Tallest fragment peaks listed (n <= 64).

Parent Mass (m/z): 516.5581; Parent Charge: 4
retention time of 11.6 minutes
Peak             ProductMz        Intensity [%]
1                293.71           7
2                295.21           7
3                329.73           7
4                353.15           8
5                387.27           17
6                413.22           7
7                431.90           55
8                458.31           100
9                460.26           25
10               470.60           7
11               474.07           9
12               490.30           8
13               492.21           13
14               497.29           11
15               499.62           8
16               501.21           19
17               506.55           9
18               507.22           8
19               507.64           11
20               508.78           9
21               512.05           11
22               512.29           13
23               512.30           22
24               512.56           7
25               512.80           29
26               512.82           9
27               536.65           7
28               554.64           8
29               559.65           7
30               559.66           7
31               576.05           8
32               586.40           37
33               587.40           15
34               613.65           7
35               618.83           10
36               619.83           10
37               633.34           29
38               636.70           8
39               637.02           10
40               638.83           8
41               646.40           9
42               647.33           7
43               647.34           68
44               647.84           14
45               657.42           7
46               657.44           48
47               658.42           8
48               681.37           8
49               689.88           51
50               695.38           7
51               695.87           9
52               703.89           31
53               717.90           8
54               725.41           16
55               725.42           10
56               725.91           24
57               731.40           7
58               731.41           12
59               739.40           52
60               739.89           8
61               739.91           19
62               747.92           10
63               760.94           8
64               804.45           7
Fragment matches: y5++ at 293.71 | y3 at 387.27 | b12+++ at 431.90 | y4 at 458.31 | parent-H2O++++ at 512.05 | parent-NH3++++ at 512.30 | y15+++ at 536.65 | b16+++ at 559.65 | y5 at 586.40 | b11++ at 618.83 | b12-NH3++ at 638.83 | b12++ at 647.34 | y6 at 657.44 | b13-NH3++ at 695.38 | b13++ at 703.89 | b14++ at 739.40 | y14++ at 760.94 | y15++ at 804.45
Potential peptides: {"RLSVSSQHRGQGIAKALVR": "90%"}
Monoisotopic mass: 2062.1872 Da
Precursor error: +7.8 ppm
Matched intensity: 48%
Bonds covered: 8 of 18
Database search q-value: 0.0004

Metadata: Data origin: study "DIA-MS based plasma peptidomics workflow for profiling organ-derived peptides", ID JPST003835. Organism(s): Mus musculus. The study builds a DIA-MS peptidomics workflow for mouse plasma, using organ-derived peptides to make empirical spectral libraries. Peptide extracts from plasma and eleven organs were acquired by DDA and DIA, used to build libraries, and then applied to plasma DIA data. Experimental condition: material: liver; extract: endogenous peptide extract. Data were acquired on peptides that had not been treated with a protease. The experiment used timsTOF HT as its mass spectrometer.